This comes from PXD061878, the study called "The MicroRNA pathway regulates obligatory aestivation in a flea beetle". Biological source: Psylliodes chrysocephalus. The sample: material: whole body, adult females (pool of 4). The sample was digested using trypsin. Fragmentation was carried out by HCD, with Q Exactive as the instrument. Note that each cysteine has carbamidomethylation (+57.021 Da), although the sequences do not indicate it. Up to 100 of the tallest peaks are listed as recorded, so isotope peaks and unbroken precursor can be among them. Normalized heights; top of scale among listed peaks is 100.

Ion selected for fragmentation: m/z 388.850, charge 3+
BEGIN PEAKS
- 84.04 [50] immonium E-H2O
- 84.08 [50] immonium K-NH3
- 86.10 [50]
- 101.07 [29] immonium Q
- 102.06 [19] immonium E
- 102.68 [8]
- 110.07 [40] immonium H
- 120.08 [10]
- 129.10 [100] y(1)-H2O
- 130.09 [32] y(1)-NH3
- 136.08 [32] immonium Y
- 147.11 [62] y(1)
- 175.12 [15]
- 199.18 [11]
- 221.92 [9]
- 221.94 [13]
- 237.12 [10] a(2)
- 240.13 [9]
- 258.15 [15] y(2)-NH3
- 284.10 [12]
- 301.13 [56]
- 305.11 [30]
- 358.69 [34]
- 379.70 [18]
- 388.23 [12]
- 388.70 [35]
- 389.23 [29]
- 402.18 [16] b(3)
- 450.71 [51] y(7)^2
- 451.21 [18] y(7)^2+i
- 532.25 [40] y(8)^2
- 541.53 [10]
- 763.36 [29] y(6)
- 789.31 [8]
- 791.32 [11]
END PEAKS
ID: TYHMEEVQK
Confidence: firm, 99%
Modified residues: none; Monoisotopic mass: 1163.5281 Da; Intensity explained: 61%; Bond coverage: 4 of 8; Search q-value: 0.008; From protein: Lipid storage droplets surface-binding protein 1 (PSYICH_LOCUS9764, A0A9P0D0J3); Location: 367-375; Species: Psylliodes chrysocephalus; Observed mass: 1163.528 Da